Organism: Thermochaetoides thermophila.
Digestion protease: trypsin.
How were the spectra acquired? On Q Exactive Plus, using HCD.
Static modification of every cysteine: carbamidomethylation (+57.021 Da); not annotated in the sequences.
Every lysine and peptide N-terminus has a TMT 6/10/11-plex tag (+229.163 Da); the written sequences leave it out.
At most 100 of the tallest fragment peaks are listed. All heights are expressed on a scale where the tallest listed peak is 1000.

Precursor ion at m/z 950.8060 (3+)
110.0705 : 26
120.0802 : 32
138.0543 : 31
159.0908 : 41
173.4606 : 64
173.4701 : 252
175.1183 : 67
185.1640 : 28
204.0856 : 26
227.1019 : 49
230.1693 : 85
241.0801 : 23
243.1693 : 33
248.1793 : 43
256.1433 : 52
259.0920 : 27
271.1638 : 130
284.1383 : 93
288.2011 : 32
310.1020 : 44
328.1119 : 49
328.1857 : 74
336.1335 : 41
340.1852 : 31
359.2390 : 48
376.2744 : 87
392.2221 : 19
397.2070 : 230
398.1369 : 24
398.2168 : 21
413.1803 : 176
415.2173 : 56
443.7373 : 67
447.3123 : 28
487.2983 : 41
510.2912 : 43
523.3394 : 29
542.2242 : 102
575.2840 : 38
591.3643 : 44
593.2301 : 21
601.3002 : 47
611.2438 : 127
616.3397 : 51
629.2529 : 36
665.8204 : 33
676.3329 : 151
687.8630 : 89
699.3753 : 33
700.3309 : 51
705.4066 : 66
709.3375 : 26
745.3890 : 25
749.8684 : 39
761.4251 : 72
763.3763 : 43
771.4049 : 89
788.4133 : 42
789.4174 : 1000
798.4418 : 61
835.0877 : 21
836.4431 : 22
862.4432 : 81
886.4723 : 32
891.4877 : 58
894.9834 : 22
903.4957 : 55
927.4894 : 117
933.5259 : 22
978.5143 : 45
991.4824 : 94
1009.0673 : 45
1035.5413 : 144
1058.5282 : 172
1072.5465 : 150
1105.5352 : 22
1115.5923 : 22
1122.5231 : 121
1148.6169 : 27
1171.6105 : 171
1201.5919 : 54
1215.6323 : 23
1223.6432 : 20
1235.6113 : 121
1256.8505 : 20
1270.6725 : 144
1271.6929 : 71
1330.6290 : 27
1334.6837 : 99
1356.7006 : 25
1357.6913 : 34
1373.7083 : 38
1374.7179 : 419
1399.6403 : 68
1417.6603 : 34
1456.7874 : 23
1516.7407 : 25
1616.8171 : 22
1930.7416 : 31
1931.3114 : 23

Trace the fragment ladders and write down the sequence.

With a charge of 3+, the precursor at m/z 950.8060 amounts to 2849.396 Da as a neutral molecule.

Starting from water plus a proton (19.018), the y series reads from the C-terminus:
y1 175.1183: +156.1005 = R
y2 288.2011: +113.0828 = L/I
y3 359.2390: +71.0379 = A
y4 487.2983: +128.0593 = Q
y5 616.3397: +129.0414 = E
y6 763.3763: +147.0366 = M(+15.99)
y7 862.4432: +99.0669 = V
y8 991.4824: +129.0392 = E
y9 1122.5231: +131.0407 = M
y10 1235.6113: +113.0882 = L/I
y11 1334.6837: +99.0724 = V
From the end of the y ladder to the whole peptide (MH+): 1515.72 = a stretch of undetermined residues

b ladder as read from the N-terminus, with a proton (1.007) as the base:
b 575.2840: +574.2767 = a stretch of undetermined residues
b 676.3329: +101.0489 = T
b 789.4174: +113.0845 = L/I
b 886.4723: +97.0549 = P
b 1072.5465: +186.0742 = W
b 1201.5919: +129.0454 = E
b 1330.6290: +129.0371 = E
b 1417.6603: +87.0313 = S
b 1516.7407: +99.0804 = V

Together the steps give {574.2767}TLPWEESVVLMEVM(+15.99)EQALR, with each open stretch written as its mass. Mass does not tell L from I, so L stands for either.

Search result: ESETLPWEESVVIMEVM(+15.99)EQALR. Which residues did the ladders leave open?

574.2767: (+229.16)-ESE, 574.280 by calculation
Its calculated mass is 2849.403 Da, and the precursor gives 2849.396.

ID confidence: 99%
Peak identities: 159.0908 (Imm-W); 175.1183 (y1); 230.1693 (cleaved tag); 288.2011 (y2); 359.2390 (y3); 413.1803 (PWE internal); 415.2173 (ESVV internal); 487.2983 (y4); 542.2242 (PWEE internal); 575.2840 (b3); 616.3397 (y5); 629.2529 (PWEES internal); 676.3329 (b4); 699.3753 (y6-CH4SO); 761.4251 (a5); 763.3763 (y6); 771.4049 (b5-H2O); 789.4174 (b5); 798.4418 (y7-CH4SO); 862.4432 (y7); 886.4723 (b6); 927.4894 (y8-CH4SO); 991.4824 (y8); 1058.5282 (y9-CH4SO); 1072.5465 (b7); 1122.5231 (y9); 1171.6105 (y10-CH4SO); 1201.5919 (b8); 1235.6113 (y10); 1270.6725 (y11-CH4SO); 1330.6290 (b9); 1334.6837 (y11); 1399.6403 (b10-H2O); 1417.6603 (b10); 1456.7874 (y13-CH4SO); 1516.7407 (b11)